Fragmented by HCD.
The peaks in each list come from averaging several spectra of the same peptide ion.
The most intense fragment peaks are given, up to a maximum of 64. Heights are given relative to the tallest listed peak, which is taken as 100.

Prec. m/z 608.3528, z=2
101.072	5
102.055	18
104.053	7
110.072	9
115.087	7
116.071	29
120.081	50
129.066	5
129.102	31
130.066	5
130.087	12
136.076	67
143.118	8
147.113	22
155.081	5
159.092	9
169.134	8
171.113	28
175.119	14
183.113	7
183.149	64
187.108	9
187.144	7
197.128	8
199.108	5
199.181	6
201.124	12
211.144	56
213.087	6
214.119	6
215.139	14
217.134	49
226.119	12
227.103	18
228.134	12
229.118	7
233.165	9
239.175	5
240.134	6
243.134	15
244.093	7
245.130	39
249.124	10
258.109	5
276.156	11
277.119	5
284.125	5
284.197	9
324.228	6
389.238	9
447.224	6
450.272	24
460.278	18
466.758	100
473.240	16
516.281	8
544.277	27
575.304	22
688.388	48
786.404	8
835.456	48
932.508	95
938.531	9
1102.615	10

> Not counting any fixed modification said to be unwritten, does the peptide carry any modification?
No, there is none to report.

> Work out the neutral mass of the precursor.
That works out to 1214.691 Da: (m/z − 1.00728) × 2.

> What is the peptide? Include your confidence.
LGLPFIDAIEK (prob. 99%)

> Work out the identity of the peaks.
- 102.055: imm. E
- 120.081: imm. F
- 129.102: y1-H2O
- 130.087: y1-NH3
- 143.118: a2
- 147.113: y1
- 171.113: b2
- 183.149: int(LP-CO)
- 201.124: int(ID-CO)
- 211.144: int(LP)
- 215.139: int(IE-CO)
- 217.134: int(PF-CO)
- 229.118: int(ID)
- 243.134: int(IE)
- 245.130: int(PF)
- 276.156: y2
- 284.197: b3
- 389.238: y3
- 447.224: int(FIDA)
- 460.278: y4
- 466.758: y8^2+
- 473.240: int(PFID)
- 544.277: int(PFIDA)
- 575.304: y5
- 688.388: y6
- 835.456: y7
- 932.508: y8
- 1102.615: y10

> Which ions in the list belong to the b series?
b2 and b3.